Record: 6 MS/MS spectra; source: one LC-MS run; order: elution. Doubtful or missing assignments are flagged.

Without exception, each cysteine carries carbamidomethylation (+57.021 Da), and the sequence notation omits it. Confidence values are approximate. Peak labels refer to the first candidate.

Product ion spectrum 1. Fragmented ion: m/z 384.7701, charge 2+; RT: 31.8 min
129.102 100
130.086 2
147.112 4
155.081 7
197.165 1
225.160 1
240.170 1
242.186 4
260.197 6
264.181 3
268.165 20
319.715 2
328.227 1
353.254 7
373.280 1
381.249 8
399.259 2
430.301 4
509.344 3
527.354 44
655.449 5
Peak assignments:
  147.11 y1
  260.20 y2
  373.28 y3
  430.30 y4
  527.35 y5
  264.18 y5++
  655.45 y6
  328.23 y6++
  242.19 b2
  509.34 b5
  129.10 y1-H2O
  130.09 y1-NH3
  319.72 y6-NH3++
  225.16 b2-NH3
  268.17 internal PGL
  381.25 internal PGLL
Match: IKPGLLK (good)
Precursor neutral mass: 767.526 Da

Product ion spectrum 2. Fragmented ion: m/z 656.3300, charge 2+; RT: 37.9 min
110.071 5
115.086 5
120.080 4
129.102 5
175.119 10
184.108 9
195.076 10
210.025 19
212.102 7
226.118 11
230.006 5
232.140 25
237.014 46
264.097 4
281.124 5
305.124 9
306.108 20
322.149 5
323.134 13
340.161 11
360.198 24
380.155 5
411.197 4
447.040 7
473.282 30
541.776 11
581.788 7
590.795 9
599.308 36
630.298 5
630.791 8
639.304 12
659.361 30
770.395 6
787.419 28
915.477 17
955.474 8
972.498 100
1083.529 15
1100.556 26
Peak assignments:
  175.12 y1
  232.14 y2
  360.20 y3
  787.42 y7
  915.48 y9
  770.40 y7-NH3
  380.16 b3-NH3
Match: [-17.0265]-QERAGAEARQGR (fair)
Precursor neutral mass: 1310.645 Da

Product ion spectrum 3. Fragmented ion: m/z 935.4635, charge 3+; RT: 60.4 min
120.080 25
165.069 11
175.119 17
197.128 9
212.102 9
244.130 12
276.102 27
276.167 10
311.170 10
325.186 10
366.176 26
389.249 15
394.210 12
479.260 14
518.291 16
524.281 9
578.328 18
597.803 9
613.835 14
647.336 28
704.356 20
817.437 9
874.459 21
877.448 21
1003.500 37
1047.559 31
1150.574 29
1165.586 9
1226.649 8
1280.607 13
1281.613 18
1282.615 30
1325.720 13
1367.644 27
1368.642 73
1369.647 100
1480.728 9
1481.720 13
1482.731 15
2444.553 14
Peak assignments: no assignments
Match: unknown
Precursor neutral mass: 2803.369 Da
Part of the spectrum fits: LDHLVNNAGIM[+15.9949]QISMFENIEEITR (3+), giving y1 175.12, y2 276.17, b3 366.18, y3 389.25, b4 479.26, y4 518.29, b5 578.33, y5 647.34, y7 874.46, b8 877.45, y8 1003.50, b10 1047.56, y9 1150.57, y10 1281.61, y11 1368.64

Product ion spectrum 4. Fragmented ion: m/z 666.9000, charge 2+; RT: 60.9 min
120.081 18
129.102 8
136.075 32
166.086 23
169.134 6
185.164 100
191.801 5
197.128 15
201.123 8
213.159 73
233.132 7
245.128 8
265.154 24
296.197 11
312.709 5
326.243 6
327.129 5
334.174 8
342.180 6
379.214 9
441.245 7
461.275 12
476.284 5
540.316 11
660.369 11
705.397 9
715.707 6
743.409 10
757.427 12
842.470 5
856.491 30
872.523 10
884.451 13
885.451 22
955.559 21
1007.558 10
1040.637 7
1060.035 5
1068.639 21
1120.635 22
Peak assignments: no assignments
Match: unknown
Precursor neutral mass: 1331.785 Da

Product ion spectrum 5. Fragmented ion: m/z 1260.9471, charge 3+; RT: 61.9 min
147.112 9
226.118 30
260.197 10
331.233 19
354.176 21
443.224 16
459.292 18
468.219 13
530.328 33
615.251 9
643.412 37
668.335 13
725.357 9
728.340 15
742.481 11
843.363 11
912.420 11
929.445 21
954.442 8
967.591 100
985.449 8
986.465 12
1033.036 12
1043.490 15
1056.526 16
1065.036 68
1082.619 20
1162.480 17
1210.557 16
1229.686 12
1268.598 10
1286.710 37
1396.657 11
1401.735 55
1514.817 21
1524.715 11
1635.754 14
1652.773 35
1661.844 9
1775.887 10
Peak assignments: no assignments
Match: unknown
Precursor neutral mass: 3779.819 Da

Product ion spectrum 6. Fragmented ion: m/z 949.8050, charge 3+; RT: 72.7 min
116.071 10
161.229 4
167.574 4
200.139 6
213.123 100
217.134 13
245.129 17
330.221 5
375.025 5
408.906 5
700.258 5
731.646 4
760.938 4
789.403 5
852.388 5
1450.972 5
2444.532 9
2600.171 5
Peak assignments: no assignments
Match: unidentified
Precursor neutral mass: 2846.393 Da

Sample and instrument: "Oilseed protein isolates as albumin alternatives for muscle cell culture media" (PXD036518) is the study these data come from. The study tests bulk oilseed protein isolates from rapeseed, cottonseed and soybean as cheap replacements for recombinant albumin in serum-free media for bovine muscle stem cells. The isolates were characterized by shotgun proteomics to relate their protein composition to their function in culture. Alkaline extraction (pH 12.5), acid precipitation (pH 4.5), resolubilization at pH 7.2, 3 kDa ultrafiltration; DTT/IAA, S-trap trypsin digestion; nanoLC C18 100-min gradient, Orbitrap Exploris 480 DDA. Recorded for this sample: organism: Brassica napus; material: rapeseed protein isolate; extract: alkaline extraction, acid precipitation, soluble at pH 7.2, ultrafiltration 3 kDa. Digestion enzyme: trypsin. Peptides were fragmented with HCD and the spectra were recorded on Orbitrap Exploris 480.